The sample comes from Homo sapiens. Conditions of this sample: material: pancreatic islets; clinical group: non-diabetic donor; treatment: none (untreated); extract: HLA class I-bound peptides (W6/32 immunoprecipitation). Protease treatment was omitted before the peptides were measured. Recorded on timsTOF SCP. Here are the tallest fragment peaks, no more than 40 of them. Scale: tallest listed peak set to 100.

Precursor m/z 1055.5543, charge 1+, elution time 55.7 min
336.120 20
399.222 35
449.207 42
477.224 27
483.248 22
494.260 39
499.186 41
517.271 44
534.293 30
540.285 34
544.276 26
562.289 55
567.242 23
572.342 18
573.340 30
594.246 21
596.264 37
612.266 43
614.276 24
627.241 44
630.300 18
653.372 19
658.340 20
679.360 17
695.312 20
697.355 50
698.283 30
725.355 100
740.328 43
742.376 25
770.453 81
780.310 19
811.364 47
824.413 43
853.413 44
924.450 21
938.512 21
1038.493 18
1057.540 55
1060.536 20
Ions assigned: b6 (725.355), b5 (562.289), a6 (697.355), y7-H2O (811.364), b7 (853.413), LGDY internal (449.207), GDYY internal (499.186), y4 (494.260), b4 (399.222), a5 (534.293), b5-H2O (544.276), b8 (924.450), GDY internal (336.120)
Top hit: LLGDYYQAI
Match probability: 0.99
Modified residues: none; Calculated mass: 1054.5335 Da; Cleavages seen: 5 of 8; Protein match: Eukaryotic translation initiation factor 3 subunit L (EIF3L, Q9Y262); Residues whose order the peaks leave open: L1-D4